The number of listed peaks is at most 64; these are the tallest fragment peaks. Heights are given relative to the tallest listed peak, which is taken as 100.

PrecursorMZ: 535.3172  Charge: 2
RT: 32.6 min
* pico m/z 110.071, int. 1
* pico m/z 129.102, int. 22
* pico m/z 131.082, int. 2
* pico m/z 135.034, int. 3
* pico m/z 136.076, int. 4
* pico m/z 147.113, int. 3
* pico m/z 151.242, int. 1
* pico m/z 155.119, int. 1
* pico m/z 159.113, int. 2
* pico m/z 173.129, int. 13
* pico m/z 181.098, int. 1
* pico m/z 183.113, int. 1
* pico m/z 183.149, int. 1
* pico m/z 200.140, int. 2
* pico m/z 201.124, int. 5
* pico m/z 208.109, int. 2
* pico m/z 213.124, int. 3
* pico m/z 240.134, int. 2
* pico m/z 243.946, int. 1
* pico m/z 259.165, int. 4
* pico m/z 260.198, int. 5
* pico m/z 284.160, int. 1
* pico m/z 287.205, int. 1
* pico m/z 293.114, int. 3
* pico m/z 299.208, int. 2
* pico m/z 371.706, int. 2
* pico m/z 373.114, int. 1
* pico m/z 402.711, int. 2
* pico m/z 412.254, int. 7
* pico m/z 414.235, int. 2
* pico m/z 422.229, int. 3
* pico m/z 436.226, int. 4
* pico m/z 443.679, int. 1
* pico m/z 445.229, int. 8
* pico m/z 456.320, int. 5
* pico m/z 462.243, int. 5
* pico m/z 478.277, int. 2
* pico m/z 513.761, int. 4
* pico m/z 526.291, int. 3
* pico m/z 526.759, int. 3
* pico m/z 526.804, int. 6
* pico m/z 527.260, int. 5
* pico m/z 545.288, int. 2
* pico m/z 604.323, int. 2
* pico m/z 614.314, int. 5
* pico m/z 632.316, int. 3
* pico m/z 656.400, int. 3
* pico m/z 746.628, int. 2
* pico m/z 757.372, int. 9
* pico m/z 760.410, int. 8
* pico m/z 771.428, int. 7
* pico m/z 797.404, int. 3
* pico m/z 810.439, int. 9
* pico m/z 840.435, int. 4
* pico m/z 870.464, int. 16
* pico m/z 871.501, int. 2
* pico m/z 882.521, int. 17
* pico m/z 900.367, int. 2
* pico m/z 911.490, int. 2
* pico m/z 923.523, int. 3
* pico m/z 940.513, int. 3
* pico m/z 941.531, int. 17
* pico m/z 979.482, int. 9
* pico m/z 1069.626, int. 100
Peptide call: KAVDAEPVLK, probability 0.99
Precursor mass error: +1.8 ppm
Backbone bonds with an ion: 7 of 9
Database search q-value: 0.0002
Organism: Homo sapiens
Peak annotations:
- 129.102: y1-H2O+
- 147.113: y1+
- 183.113: b2-NH3+
- 200.140: b2+
- 260.198: y2+
- 299.208: b3+
- 414.235: b4+
- 456.320: y4+
- 526.804: parent-NH3++
- 614.314: b6+
- 656.400: y6+
- 771.428: y7+
- 810.439: b8+
- 923.523: b9+
- 941.531: y9+
- 1069.626: parent+

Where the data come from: Organism of origin: Homo sapiens. Sample conditions: material: primary tumor tissue (colon); clinical group: colorectal adenocarcinoma; extract: HLA class I peptides (W6/32 immunoprecipitation). The peptides were measured without protease digestion. What were the spectra measured on? Orbitrap Ascend.